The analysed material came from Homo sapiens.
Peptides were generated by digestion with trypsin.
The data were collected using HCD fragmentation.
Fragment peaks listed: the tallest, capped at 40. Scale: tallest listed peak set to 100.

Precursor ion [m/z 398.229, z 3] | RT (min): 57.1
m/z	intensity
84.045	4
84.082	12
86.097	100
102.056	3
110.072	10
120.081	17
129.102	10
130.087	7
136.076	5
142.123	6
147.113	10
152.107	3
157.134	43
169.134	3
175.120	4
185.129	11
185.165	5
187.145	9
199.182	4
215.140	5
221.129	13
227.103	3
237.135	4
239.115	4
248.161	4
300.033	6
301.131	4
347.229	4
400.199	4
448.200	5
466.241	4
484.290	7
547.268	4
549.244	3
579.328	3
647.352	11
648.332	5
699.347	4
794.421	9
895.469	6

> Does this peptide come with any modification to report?
None to report.

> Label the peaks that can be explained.
mz,ion
147.113,y1 +K
248.161,y2 +T
347.229,y3 +V
484.290,y4 +H
647.352,y5 +Y
794.421,y6 +F
895.469,y7 +T
185.129,b2 +AL
129.102,y1-H2O
130.087,y1-NH3
157.134,a2
187.145,int(LT-CO)
215.140,int(LT)
237.135,int(HV)
301.131,int(YH)
400.199,int(YHV)
448.200,int(FYH)
547.268,int(FYHV)
549.244,int(TFYH)
84.082,K-NH3 immonium
86.097,L/I immonium
110.072,H immonium
120.081,F immonium
136.076,Y immonium

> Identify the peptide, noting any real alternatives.
ALLTFYHVTK
Est. probability: 0.99